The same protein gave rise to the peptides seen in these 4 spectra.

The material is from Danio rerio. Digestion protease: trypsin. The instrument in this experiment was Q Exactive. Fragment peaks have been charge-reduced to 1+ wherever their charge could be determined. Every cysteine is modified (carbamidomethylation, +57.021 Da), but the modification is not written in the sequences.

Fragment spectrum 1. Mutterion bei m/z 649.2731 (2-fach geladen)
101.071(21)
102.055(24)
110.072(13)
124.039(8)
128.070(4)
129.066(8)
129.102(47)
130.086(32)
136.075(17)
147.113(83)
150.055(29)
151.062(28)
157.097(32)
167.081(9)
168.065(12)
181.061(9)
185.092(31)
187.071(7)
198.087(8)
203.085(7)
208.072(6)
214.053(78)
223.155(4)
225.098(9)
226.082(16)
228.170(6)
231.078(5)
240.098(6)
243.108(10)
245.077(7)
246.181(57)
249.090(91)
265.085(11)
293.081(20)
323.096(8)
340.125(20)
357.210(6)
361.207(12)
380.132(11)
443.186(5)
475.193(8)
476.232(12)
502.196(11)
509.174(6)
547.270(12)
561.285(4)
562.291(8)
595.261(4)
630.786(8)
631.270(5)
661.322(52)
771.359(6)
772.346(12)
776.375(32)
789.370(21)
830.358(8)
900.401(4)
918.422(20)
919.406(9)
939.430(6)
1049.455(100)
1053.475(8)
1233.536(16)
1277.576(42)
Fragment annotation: y1 +K 147.113 | y2 +V 246.181 | y3 +D 361.207 | y4 +D 476.232 | y5 +A 547.270 | y6 +N 661.322 | y7 +Q 789.370 | y8 +E 918.422 | y9 +M 1049.455 | b2 +TM(ox) 249.090 | b3 +M 380.132 | b4 +E 509.174 | y1-H2O 129.102 | y1-NH3 130.086 | y2-H2O 228.170 | y7-H2O 771.359 | y7-NH3 772.346 | y8-H2O 900.401 | b2-CH4SO 185.092 | b2-H2O 231.078 | internal AD 187.071 | internal QN 243.108 | internal EQNA 443.186 | imm(Q) 101.071 | imm(E) 102.055
Best hit: TM(ox)MEQNADDVK
Match confidence: 0.99
Also possible: n/a

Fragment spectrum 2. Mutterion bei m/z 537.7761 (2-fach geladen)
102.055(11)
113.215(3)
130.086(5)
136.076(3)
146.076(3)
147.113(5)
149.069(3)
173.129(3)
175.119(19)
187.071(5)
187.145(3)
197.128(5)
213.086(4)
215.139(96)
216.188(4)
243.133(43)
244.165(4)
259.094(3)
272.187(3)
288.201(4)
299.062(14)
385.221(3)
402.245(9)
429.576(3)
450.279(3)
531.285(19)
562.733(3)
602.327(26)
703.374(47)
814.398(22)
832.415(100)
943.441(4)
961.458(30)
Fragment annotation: y1 +R 175.119 | y2 +L 288.201 | y3 +N 402.245 | y4 +E 531.285 | y5 +A 602.327 | y6 +T 703.374 | y7 +E 832.415 | y8 +E 961.458 | b2 +LE 243.133 | y3-NH3 385.221 | y7-H2O 814.398 | y8-H2O 943.441 | a2 215.139 | internal EE 259.094 | imm(E) 102.055
Best hit: LEETAENLR
Match confidence: 0.99
Also possible: n/a

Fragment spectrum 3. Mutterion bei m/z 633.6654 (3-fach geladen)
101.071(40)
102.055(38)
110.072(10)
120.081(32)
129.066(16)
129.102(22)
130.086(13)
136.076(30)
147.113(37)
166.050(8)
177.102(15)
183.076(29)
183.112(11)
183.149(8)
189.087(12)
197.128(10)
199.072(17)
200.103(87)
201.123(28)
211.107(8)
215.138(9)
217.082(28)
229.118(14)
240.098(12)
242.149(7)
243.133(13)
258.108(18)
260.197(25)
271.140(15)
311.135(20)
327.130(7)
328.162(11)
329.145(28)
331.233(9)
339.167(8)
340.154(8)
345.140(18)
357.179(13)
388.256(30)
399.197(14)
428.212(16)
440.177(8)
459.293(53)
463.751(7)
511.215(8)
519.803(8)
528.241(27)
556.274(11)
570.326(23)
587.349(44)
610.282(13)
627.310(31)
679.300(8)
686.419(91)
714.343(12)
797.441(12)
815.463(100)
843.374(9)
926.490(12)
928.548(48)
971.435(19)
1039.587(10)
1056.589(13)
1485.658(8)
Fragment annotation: y1 +K 147.113 | y2 +L 260.197 | y3 +A 331.233 | y4 +G 388.256 | y5 +A 459.293 | y6 +Q 587.349 | y7 +V 686.419 | y8 +E 815.463 | y9 +L 928.548 | b2 +AQ 200.103 | b3 +A 271.140 | b4 +Q 399.197 | b5 +E 528.241 | b6 +V 627.310 | b7 +S 714.343 | b8 +E 843.374 | b9 +Q 971.435 | y1-H2O 129.102 | y1-NH3 130.086 | y6-NH3 570.326 | y10-NH3 1039.587 | y10-H2O++ 519.803 | b2-NH3 183.076 | b5-NH3 511.215 | b6-NH3 610.282 | internal AG 129.066 | internal SE-CO 189.087 | internal SE-H2O 199.072 | internal EV-CO 201.123 | internal EV-H2O 211.107 | internal LE-CO 215.138 | internal SE 217.082 | internal EV 229.118 | internal QE-H2O 240.098 | internal QL 242.149 | internal LE 243.133 | internal QE 258.108 | internal AQE-H2O 311.135 | internal SEQ-H2O 327.130 | internal QAQ 328.162 | internal AQE 329.145 | internal QEV-H2O 339.167 | internal SEQ 345.140 | internal QEV 357.179 | internal AQEV 428.212 | imm(Q) 101.071 | imm(E) 102.055
Best hit: AQAQEVSEQLEVQAGALK
Match confidence: 0.99
Also possible: n/a

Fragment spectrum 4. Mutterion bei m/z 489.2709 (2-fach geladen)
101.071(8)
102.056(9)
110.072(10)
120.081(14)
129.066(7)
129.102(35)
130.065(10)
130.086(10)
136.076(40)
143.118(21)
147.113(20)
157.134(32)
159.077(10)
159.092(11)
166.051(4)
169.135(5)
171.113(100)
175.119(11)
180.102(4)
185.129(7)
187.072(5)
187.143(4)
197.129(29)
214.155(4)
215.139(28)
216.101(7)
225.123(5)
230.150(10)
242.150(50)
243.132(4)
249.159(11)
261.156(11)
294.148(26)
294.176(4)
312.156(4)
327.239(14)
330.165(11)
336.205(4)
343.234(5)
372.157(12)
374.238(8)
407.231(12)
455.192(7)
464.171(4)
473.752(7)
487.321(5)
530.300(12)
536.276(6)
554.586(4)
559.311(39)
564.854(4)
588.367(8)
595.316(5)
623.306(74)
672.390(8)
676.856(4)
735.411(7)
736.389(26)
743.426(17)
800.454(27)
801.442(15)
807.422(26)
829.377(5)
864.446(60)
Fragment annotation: y1 +K 147.113 | y2 +M(ox) 294.148 | y3 +L 407.231 | y4 +E 536.276 | y5 +S 623.306 | y5++ 312.156 | y6 +I 736.389 | y7 +A 807.422 | y8 +G 864.446 | b2 +LG 171.113 | b3 +A 242.150 | y1-H2O 129.102 | y1-NH3 130.086 | y2-CH4SO 230.150 | y3-CH4SO 343.234 | y5-CH4SO 559.311 | y6-CH4SO 672.390 | y7-CH4SO 743.426 | y8-CH4SO 800.454 | a2 143.118 | a3 214.155 | internal GA-CO 101.071 | internal GA 129.066 | internal AI-CO 157.134 | internal AI 185.129 | internal EL-CO 215.139 | internal EL-H2O 225.123 | internal EL 243.132 | internal ISE 330.165 | imm(E) 102.056
Best hit: LGAISELM(ox)K
Match confidence: 0.99
Also possible: n/a

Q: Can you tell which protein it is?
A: Apolipoprotein Eb (apoeb, O42364).

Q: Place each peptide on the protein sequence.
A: TMMEQNADDVK (129-139), LGAISELMK (201-209), AQAQEVSEQLEVQAGALK (210-227), LEETAENLR (230-238).

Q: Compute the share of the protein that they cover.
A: 47 of 281 residues, which is 17%.